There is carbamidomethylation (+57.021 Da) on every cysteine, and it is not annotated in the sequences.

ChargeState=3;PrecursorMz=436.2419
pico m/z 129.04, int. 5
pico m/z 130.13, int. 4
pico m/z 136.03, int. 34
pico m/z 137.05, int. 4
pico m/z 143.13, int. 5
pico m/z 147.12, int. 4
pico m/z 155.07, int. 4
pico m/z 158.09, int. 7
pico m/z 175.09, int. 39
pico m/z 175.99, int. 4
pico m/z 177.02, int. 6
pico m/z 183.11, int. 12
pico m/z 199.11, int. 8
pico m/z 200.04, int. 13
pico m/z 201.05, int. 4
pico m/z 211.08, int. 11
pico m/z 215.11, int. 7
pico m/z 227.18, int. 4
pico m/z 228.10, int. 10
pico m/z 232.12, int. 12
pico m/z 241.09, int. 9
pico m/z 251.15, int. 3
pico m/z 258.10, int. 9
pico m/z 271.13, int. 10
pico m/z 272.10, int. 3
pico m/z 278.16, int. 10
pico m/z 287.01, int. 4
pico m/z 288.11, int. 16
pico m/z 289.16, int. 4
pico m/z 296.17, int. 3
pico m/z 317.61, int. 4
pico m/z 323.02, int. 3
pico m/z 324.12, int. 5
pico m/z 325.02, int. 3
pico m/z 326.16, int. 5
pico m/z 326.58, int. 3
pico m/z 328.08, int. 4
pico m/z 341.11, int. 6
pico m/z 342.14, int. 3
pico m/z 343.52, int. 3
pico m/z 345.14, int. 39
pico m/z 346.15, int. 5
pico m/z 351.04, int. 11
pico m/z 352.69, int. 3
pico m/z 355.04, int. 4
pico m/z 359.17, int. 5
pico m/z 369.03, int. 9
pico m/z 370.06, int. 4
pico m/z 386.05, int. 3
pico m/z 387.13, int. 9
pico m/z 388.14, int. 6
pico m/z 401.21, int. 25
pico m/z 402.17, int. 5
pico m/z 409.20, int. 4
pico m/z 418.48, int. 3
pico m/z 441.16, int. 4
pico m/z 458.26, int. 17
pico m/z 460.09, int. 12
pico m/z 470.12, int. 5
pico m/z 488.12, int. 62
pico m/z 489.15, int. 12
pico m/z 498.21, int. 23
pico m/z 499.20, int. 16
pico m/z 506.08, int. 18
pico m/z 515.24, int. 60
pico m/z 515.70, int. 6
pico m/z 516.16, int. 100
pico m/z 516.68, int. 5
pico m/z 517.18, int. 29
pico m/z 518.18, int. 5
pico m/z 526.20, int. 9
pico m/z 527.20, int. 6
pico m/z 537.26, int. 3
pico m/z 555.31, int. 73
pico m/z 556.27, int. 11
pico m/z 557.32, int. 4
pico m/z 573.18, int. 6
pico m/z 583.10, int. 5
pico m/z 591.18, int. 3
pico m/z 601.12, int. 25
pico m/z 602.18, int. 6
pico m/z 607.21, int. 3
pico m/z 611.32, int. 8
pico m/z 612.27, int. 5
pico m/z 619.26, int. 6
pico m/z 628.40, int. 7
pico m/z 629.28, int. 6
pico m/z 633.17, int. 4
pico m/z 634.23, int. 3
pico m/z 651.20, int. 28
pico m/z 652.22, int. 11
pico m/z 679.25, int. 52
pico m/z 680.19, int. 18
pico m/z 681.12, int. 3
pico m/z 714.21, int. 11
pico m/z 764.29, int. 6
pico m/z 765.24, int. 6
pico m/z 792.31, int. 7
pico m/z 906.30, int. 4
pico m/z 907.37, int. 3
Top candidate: TREEYLNLIR, secure
Calculated monoisotopic mass: 1305.7041 Da; Mass error: -0.2 ppm; Bond coverage: 8 of 9; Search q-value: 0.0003; Residues the ladder does not order: T1-R2
Peak identities: {"immonium Y": 136.03, "y1": 175.09, "b2-NH3": 241.09, "b2": 258.10, "y2-NH3": 271.13, "y2": 288.11, "a3": 359.17, "b3-H2O": 369.03, "b3": 387.13, "y3": 401.21, "y3 13C": 402.17, "y4-NH3 or b4-H2O": 498.21, "y4": 515.24, "b4": 516.16, "y5-NH3": 611.32, "y5": 628.40, "b5": 679.25, "b5 13C": 680.19, "b6": 792.31, "b7": 906.30}

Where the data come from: Sample: Trichodesmium erythraeum IMS101. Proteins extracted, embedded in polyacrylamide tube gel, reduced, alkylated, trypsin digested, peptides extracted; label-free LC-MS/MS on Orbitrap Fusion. Recorded for this sample: strain: IMS101. The protein sample was treated with trypsin for digestion. These spectra were measured on Orbitrap Fusion. Low-resolution MS/MS; allow 0.5 m/z on fragment masses.